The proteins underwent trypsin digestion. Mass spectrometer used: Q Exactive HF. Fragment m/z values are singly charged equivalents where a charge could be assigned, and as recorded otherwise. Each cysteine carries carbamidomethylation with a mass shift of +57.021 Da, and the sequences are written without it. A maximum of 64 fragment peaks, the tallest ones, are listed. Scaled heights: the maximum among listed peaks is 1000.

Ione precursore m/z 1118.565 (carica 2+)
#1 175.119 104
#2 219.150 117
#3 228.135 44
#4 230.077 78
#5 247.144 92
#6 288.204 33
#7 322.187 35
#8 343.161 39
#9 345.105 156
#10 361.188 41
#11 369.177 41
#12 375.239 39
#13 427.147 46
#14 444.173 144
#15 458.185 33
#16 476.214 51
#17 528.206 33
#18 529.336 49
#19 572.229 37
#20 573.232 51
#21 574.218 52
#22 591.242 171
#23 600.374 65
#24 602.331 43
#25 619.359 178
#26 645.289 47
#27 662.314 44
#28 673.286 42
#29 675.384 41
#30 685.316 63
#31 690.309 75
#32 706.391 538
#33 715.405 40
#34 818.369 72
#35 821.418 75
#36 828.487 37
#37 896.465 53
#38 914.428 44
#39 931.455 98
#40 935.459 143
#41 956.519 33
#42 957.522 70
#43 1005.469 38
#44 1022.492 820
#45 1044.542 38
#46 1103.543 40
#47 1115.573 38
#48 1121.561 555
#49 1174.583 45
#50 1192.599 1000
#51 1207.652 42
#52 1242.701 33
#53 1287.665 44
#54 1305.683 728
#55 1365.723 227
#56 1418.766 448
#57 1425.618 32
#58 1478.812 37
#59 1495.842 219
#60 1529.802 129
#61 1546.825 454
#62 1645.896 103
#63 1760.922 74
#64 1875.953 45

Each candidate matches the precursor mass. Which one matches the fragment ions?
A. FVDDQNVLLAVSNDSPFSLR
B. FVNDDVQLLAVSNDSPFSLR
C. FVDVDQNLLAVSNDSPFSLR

Answer: B
The counts of b and y ions that match are 17 for A, 25 for B and 17 for C.

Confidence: 99%
Ion assignments: 175.119: y_1 | 219.150: a_2 | 228.135: int VQ | 230.077: int ND | 247.144: b_2 | 288.204: y_2 | 343.161: int DVQ | 345.105: int NDD | 361.188: b_3 | 375.239: y_3 | 444.173: int VNDD | 476.214: b_4 | 573.232: b_5-H2O | 574.218: b_5-NH3 | 591.242: b_5 | 602.331: y_5-NH3 | 619.359: y_5 | 662.314: a_6 | 673.286: b_6-NH3 | 690.309: b_6 | 706.391: y_6 | 818.369: b_7 | 821.418: y_7 | 914.428: b_8-NH3 | 931.455: b_8 | 935.459: y_8 | 1005.469: y_9-NH3 | 1022.492: y_9 | 1044.542: b_9 | 1103.543: y_10-H2O | 1115.573: b_10 | 1121.561: y_10 | 1174.583: y_11-H2O | 1192.599: y_11 | 1287.665: y_12-H2O | 1305.683: y_12 | 1418.766: y_13 | 1529.802: y_14-NH3 | 1546.825: y_14 | 1645.896: y_15 | 1760.922: y_16 | 1875.953: y_17